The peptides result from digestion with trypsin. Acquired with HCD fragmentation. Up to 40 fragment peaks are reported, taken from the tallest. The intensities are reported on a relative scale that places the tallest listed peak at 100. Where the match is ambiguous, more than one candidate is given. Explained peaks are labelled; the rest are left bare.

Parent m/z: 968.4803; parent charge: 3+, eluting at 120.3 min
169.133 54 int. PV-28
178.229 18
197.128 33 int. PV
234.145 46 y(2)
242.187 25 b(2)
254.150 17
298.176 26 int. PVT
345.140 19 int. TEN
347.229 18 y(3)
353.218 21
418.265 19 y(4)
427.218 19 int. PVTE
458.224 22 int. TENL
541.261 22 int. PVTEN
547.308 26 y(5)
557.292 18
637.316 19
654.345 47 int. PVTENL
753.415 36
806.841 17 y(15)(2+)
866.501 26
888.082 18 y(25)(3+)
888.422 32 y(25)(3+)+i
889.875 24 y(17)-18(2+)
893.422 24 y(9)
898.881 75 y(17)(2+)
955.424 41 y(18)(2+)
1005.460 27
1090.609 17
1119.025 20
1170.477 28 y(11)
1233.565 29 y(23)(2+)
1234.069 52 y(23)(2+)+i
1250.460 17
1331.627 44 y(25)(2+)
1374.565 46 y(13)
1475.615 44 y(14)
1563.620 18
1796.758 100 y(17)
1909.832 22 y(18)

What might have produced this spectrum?
IKPVTENLVLPSHTGFC[+45.9877]QSSGDEALSK [99%]